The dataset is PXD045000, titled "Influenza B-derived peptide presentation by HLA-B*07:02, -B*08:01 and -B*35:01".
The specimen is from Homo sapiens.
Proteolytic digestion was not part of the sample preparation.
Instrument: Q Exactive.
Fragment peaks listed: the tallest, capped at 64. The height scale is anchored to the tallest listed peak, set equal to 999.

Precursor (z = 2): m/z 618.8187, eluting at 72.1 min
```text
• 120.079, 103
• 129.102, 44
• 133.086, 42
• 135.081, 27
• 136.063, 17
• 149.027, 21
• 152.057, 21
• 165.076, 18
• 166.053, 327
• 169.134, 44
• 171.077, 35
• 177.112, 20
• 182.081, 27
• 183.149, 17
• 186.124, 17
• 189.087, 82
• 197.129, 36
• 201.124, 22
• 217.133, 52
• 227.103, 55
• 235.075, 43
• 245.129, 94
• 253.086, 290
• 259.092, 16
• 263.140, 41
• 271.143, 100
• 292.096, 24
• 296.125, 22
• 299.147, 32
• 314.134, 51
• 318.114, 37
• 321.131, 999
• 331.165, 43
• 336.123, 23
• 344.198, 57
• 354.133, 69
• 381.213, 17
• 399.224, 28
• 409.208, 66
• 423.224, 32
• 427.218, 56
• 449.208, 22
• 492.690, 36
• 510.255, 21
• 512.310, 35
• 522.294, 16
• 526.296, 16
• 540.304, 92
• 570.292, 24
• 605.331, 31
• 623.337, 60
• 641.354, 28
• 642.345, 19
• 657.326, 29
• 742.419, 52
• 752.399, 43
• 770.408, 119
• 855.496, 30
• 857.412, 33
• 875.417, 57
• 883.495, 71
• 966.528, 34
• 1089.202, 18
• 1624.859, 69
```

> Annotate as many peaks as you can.
* 166.05 = y1
* 253.09 = y2
* 354.13 = y3
* 245.13 = b2
* 344.20 = b3
* 570.29 = b5
* 657.33 = b6
* 770.41 = b7
* 883.50 = b8
* 189.09 = y2-64
* 235.08 = y2-18
* 336.12 = y3-18
* 449.21 = y4-18
* 875.42 = y8-18
* 752.40 = b7-18
* 966.53 = b9-18
* 217.13 = a2
* 855.50 = a8
* 296.13 = int. PES-18
* 314.13 = int. PES
* 423.22 = int. PVPE
* 427.22 = int. PESI
* 510.26 = int. PVPES
* 540.30 = int. PESIL
* 623.34 = int. PVPESI
* 641.35 = int. PESILT
* 120.08 = imm. F

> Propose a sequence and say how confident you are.
FPVPESILTSM(ox), probability 99%

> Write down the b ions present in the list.
b2, b3, b5, b6, b7 and b8.

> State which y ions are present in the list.
y1, y2 and y3.

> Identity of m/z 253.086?
m/z: 253.086 | Ion: y2 | Description: the last 2 residues (SM), charge 1+

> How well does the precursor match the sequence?
The expected m/z is 618.8127, making the error +9.8 ppm.